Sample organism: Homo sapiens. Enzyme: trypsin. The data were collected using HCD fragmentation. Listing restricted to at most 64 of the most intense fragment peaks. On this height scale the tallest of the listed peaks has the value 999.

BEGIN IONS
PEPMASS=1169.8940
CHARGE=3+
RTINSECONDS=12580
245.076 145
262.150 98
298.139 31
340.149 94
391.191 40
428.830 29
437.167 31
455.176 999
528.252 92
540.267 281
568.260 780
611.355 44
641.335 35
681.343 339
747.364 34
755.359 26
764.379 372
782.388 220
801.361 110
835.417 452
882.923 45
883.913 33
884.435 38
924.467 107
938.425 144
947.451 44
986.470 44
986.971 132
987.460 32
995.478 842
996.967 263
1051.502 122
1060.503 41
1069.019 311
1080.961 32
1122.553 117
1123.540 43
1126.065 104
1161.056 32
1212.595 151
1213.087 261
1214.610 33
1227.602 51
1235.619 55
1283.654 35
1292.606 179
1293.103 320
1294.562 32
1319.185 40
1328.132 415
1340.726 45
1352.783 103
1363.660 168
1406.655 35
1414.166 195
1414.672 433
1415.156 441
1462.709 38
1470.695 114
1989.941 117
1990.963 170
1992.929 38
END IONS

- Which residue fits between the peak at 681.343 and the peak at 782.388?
  The peaks are 101.045 apart, matching threonine (T) with residue mass 101.048.

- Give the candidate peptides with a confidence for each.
  [-17.0265]-QVEDLLTAAC[+57.0215]SSIFPGAGTNQELALHC[+57.0215]LHESR
Est. probability: 99%

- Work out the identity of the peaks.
  245.076: internal ED, 262.150: y2, 340.149: b3, 391.191: y3, 437.167: b4-H2O, 455.176: b4, 528.252: y4, 540.267: a5, 568.260: b5, 641.335: y5, 681.343: b6, 764.379: b7-H2O, 782.388: b7, 801.361: y6, 835.417: b8-H2O, 882.923: y15^2+, 924.467: b9, 938.425: y7, 986.470: y18-H2O^2+, 986.971: y18-NH3^2+, 995.478: y18^2+, 1051.502: y8, 1060.503: y19-NH3^2+, 1069.019: y19^2+, 1122.553: y9, 1212.595: y22^2+, 1213.087: y22^2+ 13C, 1235.619: y10, 1292.606: y23^2+, 1293.103: y23^2+ 13C, 1328.132: y24^2+, 1363.660: y25^2+, 1414.166: y26^2+, 1414.672: y26^2+ 13C, 1470.695: y27^2+, 1989.941: y18

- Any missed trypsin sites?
  No, none.